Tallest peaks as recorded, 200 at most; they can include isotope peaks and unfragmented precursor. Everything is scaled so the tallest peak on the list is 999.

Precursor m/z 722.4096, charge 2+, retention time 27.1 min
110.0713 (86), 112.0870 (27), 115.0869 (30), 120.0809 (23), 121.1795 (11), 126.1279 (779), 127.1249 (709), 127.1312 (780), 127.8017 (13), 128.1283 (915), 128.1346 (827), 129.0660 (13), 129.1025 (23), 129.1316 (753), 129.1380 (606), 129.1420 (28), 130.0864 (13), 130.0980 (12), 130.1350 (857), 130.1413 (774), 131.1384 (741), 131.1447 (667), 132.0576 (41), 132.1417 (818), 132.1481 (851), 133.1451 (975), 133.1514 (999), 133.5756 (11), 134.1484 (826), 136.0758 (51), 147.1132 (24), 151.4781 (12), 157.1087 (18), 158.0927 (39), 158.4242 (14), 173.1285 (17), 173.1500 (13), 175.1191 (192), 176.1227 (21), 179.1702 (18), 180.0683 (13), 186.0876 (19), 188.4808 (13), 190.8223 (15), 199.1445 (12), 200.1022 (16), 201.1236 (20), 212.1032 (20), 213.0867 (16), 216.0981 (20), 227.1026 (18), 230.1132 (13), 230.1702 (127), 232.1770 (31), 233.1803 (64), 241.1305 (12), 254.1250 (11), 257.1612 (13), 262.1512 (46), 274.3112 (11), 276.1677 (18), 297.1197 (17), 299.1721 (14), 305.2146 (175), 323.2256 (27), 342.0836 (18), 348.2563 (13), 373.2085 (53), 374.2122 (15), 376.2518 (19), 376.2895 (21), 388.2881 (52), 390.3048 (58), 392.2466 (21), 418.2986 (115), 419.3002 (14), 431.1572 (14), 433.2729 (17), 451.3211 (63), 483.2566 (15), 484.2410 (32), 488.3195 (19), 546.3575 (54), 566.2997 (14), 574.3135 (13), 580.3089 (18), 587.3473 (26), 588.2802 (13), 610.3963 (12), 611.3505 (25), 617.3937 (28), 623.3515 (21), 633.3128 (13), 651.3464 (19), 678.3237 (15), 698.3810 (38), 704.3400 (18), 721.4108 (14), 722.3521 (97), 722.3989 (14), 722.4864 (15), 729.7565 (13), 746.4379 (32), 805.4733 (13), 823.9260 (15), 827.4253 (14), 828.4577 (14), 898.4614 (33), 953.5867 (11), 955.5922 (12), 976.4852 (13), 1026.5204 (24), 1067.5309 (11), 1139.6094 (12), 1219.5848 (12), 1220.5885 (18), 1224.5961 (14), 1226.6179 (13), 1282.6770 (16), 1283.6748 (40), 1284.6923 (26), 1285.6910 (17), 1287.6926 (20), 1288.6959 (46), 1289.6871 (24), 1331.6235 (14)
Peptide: (tmtpro)-IQAESGCK(tmtpro) [0.99]
Modified residues: a TMTpro tag on the N-terminus and a TMTpro tag on K8; Error: -0.1 ppm; Intensity explained: 85%; Backbone bonds with an ion: 6 of 7; Organism: Homo sapiens; Precursor neutral mass: 1442.805 Da; Order not fixed by the main ion series: G6-C7
Assignments: reporter ion = 126.1279; reporter ion = 127.1249; reporter ion = 127.1312; reporter ion = 128.1283; reporter ion = 128.1346; reporter ion = 129.1316; reporter ion = 129.1380; reporter ion = 129.1420; reporter ion = 130.1350; reporter ion = 130.1413; reporter ion = 131.1384; reporter ion = 131.1447; reporter ion = 132.1417; reporter ion = 132.1481; reporter ion = 133.1451; reporter ion = 133.1514; reporter ion = 134.1484; intact tag = 305.2146; a1 = 390.3048; b1 = 418.2986; b1 isotope = 419.3002; y1 = 451.3211; b2 = 546.3575; y3 = 611.3505; b3 = 617.3937; y4 = 698.3810; b4 = 746.4379; y5 = 827.4253; y6 = 898.4614; y7 = 1026.5204

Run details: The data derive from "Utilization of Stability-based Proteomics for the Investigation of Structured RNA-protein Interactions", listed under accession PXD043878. The sample under study is from Homo sapiens. Recorded for this sample: strain: LNCaP; material: nuclear lysate. Digest: trypsin. Peptides were fragmented with HCD and the spectra were recorded on Orbitrap Exploris 480.